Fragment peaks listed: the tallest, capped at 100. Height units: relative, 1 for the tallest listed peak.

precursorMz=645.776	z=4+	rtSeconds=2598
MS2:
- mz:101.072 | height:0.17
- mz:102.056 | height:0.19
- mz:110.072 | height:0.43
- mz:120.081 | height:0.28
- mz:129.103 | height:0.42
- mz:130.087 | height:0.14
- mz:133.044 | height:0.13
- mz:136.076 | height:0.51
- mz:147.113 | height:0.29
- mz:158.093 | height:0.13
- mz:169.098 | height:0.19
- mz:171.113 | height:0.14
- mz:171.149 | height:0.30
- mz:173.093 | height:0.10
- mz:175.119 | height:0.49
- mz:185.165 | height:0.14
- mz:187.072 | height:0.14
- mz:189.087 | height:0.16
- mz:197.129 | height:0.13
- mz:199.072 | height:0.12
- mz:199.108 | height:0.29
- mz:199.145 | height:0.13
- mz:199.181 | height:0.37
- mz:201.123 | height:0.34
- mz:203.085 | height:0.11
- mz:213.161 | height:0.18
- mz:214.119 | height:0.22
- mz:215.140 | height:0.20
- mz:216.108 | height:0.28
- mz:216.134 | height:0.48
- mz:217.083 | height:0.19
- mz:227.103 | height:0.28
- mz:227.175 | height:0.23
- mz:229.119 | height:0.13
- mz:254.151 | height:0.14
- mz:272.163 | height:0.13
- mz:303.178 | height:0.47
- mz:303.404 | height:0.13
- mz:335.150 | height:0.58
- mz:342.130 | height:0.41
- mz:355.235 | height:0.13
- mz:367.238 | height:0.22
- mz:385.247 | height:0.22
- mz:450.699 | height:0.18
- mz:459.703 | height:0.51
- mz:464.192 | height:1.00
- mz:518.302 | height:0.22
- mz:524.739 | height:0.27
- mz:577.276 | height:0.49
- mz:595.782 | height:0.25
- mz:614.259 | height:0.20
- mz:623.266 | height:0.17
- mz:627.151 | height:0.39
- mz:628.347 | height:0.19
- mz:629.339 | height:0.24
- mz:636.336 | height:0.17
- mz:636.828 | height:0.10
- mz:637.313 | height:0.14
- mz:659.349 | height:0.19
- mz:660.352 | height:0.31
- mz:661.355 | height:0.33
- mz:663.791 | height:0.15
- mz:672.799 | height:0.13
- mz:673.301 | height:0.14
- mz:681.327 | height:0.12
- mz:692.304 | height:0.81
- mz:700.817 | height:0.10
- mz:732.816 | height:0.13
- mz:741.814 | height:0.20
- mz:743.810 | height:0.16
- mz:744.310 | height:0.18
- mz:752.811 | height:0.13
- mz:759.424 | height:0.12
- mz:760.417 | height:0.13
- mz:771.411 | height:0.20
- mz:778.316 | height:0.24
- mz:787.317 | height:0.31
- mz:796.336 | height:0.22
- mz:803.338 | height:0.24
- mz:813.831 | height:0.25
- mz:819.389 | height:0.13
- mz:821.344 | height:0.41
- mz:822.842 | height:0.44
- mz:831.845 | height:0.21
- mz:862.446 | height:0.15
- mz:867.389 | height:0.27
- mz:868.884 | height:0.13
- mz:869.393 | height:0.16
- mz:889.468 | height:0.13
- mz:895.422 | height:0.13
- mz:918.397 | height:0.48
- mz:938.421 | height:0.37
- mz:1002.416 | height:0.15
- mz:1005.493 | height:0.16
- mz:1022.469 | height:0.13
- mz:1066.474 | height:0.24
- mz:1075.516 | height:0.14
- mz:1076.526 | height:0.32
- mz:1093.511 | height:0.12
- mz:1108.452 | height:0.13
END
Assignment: EN[+0.9840]GGDRETFTHVC[+57.0215]SAPEDIEC[+57.0215]R
Match confidence: fairly high, 90%
Also possible: none
Theoretical neutral mass: 2579.0653 Da
Share of listed intensity explained: 40%
Bond coverage: 12 of 21
Source protein: Mucin-2 (Muc2, Q80Z19)
Residues: 1312-1333
Organism: Mus musculus
Precursor neutral mass: 2579.075 Da
Fragment annotation: 175.119 (y1), 335.150 (y2), 464.192 (y3), 577.276 (y4), 692.304 (y5), 821.344 (y6), 918.397 (y7), 459.703 (y7 2+), 1108.452 (b10), 623.266 (b11 2+), 672.799 (b12 2+), 752.811 (b13 2+), 796.336 (b14 2+), 831.845 (b15 2+), 1002.416 (b18 2+), 158.093 (y1-NH3), 803.338 (y6-H2O), 450.699 (y7-H2O 2+), 614.259 (b11-H2O 2+), 663.791 (b12-H2O 2+), 743.810 (b13-H2O 2+), 787.317 (b14-H2O 2+), 822.842 (b15-H2O 2+), 102.056 (a1), 217.083 (a2), 342.130 (int. PED), 110.072 (Imm-H), 120.081 (Imm-F), 133.044 (Imm-C(cam)), 673.301 (b12 2+ isotope), 744.310 (b13-H2O 2+ isotope)

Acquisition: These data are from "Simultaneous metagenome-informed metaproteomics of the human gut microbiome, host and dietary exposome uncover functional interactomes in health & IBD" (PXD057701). The study's record names Homo sapiens and Mus musculus. Protease used: trypsin. Fragmentation: HCD.